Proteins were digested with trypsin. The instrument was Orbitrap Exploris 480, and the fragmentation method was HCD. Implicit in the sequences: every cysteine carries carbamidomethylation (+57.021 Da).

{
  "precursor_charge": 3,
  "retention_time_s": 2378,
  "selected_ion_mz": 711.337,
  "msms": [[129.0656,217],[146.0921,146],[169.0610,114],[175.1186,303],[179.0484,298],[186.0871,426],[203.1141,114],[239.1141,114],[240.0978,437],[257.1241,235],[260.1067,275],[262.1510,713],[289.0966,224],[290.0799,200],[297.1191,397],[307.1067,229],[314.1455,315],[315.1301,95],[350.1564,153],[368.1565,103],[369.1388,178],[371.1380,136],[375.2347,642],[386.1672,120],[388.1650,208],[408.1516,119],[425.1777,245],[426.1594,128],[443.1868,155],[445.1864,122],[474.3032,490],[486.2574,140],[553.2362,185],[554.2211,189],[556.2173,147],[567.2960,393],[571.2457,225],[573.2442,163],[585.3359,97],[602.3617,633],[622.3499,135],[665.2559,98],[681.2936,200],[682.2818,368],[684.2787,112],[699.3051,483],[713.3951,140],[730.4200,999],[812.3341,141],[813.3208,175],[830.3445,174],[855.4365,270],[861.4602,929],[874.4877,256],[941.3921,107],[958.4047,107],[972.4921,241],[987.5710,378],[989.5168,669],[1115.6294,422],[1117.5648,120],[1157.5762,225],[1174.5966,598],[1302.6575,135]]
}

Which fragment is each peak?
175.1186 -> y(1); 262.1510 -> y(2); 375.2347 -> y(3); 474.3032 -> y(4); 602.3617 -> y(5); 730.4200 -> y(6); 861.4602 -> y(7); 989.5168 -> y(8); 1174.5966 -> y(10); 1302.6575 -> y(11); 257.1241 -> b(2); 386.1672 -> b(3); 443.1868 -> b(4); 571.2457 -> b(5); 699.3051 -> b(6); 830.3445 -> b(7); 958.4047 -> b(8); 585.3359 -> y(5)-NH3; 713.3951 -> y(6)-NH3; 972.4921 -> y(8)-NH3; 486.2574 -> y(8)-H2O^2; 1157.5762 -> y(10)-NH3; 239.1141 -> b(2)-H2O; 240.0978 -> b(2)-NH3; 368.1565 -> b(3)-H2O; 369.1388 -> b(3)-NH3; 425.1777 -> b(4)-H2O; 426.1594 -> b(4)-NH3; 553.2362 -> b(5)-H2O; 554.2211 -> b(5)-NH3; 681.2936 -> b(6)-H2O; 682.2818 -> b(6)-NH3; 812.3341 -> b(7)-H2O; 813.3208 -> b(7)-NH3; 186.0871 -> internal-GQ; 260.1067 -> internal-QM; 314.1455 -> internal-GQQ; 315.1301 -> internal-QQ[+0.9840]G; 388.1650 -> internal-QQM; 445.1864 -> internal-GQQM

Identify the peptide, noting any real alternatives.
QQQ[+0.9840]GQQMQGQQMQQVISR
How sure: high
Other contenders: none in contention

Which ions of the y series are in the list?
y1, y2, y3, y4, y5, y6, y7, y8, y10 and y11.

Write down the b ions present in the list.
b2, b3, b4, b5, b6, b7 and b8.

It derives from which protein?
Napin embryo-specific (P09893, Brassica napus), residues 137 to 154 (not unique: other genes encoding it, 3).